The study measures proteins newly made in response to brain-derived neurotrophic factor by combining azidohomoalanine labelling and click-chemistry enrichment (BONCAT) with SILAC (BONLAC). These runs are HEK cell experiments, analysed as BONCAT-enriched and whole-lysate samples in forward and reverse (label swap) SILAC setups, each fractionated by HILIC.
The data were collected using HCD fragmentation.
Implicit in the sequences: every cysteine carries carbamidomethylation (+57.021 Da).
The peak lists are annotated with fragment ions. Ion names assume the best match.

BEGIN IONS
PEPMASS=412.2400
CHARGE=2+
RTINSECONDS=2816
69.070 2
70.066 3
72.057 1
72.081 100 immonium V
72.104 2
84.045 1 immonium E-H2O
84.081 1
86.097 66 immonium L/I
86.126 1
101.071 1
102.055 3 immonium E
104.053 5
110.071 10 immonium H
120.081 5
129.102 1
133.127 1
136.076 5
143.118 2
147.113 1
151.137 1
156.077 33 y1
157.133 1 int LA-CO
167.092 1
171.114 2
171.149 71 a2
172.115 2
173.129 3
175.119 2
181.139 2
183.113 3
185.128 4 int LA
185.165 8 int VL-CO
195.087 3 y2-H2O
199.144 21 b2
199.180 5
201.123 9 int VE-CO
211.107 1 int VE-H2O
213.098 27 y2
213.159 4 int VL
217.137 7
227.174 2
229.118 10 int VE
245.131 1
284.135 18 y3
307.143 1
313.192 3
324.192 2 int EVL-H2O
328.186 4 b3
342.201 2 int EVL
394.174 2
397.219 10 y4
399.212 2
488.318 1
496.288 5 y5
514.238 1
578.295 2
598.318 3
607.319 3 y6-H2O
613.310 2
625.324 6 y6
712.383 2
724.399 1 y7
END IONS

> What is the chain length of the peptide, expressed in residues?
8 amino acid residues.

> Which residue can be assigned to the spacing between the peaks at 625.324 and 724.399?
The residue matching the gap of 99.075 is valine (V), residue mass 99.068.

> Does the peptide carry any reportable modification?
No, none.

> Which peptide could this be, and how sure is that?
VVEVLAGH (very strong)

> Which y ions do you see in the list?
y1, y2, y3, y4, y5, y6 and y7.